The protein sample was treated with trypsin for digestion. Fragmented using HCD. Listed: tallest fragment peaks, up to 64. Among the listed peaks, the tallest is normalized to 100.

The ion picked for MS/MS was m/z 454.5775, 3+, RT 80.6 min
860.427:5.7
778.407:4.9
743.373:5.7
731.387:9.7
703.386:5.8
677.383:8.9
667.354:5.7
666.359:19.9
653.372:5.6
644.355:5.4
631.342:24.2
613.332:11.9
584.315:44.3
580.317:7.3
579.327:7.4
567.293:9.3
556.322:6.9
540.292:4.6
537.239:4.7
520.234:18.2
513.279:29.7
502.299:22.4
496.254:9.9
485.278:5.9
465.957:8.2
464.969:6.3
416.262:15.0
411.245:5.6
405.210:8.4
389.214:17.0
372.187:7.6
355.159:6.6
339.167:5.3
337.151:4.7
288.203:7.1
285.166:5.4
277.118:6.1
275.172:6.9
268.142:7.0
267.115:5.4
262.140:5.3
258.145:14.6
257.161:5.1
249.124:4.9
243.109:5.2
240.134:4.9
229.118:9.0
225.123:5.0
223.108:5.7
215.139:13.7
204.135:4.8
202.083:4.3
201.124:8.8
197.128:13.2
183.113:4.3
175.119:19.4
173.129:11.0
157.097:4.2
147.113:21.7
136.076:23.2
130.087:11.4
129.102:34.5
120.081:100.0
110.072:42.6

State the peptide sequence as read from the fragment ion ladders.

The precursor sits at m/z 454.5775 with charge 3+, so the neutral mass is 1360.711 Da.

Reading the y ions from the C-terminus, with water plus a proton (19.018) as the start:
y1 147.113: +128.095 = K
y2 275.172: +128.059 = Q
y3 389.214: +114.042 = N
y4 502.299: +113.085 = L/I
y5 631.342: +129.043 = E
y6 778.407: +147.065 = F
From the last y ion up to MH+: 583.31 = a gap, left open

The b-ion series, read from the N-terminus, with a start of 1.007 (one proton):
b2 285.166: +284.159 = tentatively Q + R, order unknown
b4 513.279: +228.113 = tentatively D + L/I, or E + V, or M + P, order unknown
b5 584.315: +71.036 = A
b6 731.387: +147.072 = F
b7 860.427: +129.040 = E

Reading, N- to C-terminus: {284.159}{228.113}AFELNQK (unresolved stretches are given as masses). Read L as L or I.

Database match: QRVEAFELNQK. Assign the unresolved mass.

The gap of 284.159 is QR, calculated 284.160.
The gap of 228.113 is VE, calculated 228.111.
Whole peptide: calculated 1360.710 Da, measured 1360.711.

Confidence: almost certain, 99%
Labelled peaks:
  120.081 Imm-F
  129.102 y1-H2O
  130.087 y1-NH3
  147.113 y1
  201.124 internal VE-CO
  229.118 internal VE
  243.109 internal NQ
  249.124 internal FE-CO
  257.161 y2-H2O
  258.145 y2-NH3
  268.142 b2-NH3
  275.172 y2
  277.118 internal FE
  285.166 b2
  372.187 y3-NH3
  389.214 y3
  496.254 b4-NH3
  502.299 y4
  513.279 b4
  556.322 a5
  567.293 b5-NH3
  584.315 b5
  613.332 y5-H2O
  631.342 y5
  703.386 a6
  731.387 b6
  778.407 y6
  860.427 b7